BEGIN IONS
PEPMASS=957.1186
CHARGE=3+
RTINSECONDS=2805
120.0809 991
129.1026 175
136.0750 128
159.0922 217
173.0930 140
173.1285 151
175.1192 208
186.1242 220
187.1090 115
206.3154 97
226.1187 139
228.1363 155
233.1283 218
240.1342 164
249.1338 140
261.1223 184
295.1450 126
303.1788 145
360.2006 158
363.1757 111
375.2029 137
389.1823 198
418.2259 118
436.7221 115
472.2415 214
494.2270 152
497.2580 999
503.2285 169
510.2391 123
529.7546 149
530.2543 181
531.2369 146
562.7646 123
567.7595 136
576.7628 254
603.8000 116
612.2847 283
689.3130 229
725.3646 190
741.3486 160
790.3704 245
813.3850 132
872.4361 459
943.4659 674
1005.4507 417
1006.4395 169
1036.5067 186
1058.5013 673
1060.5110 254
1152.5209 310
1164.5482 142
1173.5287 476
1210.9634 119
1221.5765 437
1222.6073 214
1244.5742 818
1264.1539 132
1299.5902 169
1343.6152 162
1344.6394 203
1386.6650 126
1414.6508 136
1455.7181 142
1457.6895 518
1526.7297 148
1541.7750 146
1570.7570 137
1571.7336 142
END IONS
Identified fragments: {"175.1192": "y1", "303.1788": "y2", "360.2006": "y3", "497.2580": "y4", "249.1338": "y4++", "612.2847": "y5", "725.3646": "y6", "872.4361": "y7", "436.7221": "y7++", "943.4659": "y8", "472.2415": "y8++", "1058.5013": "y9", "529.7546": "y9++", "1173.5287": "y10", "1244.5742": "y11", "1343.6152": "y12", "1457.6895": "y13", "1570.7570": "y14", "173.0930": "b2", "531.2369": "b5", "689.3130": "b7", "790.3704": "b8", "1005.4507": "b10", "503.2285": "b10++", "1152.5209": "b11", "576.7628": "b11++", "1299.5902": "b12", "1526.7297": "b14", "813.3850": "b15++", "494.2270": "b10-H2O++", "567.7595": "b11-H2O++", "228.1363": "int. IN", "295.1450": "int. FF", "375.2029": "int. FIN", "510.2391": "int. SQFF", "120.0809": "immonium F", "530.2543": "y9++ isotope"}
Best match: TADKDSATSQFFINVADN(+0.98)AFLDHGQR 99%
PTMs: deamidation on N18
Monoisotopic mass: 2868.3315 Da
Matched intensity: 68%
Backbone bonds with an ion: 20 of 25
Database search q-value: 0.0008
From protein: Peptidyl-prolyl cis-trans isomerase A (ppiA, P0AFL5)
Position in protein: 117-142
Measured neutral mass: 2868.334 Da

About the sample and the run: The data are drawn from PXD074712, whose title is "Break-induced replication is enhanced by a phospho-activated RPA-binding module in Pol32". The study's record names Escherichia coli and Saccharomyces cerevisiae. Conditions of this sample: material: recombinant Trx-Pol32 RBM (aa 248-264) fusion protein expressed in E. coli; treatment: in vitro kinase reaction with TAP-tagged Cka2. Enzyme: trypsin. The mass spectrometer used was Orbitrap Exploris 480, with HCD as the fragmentation method.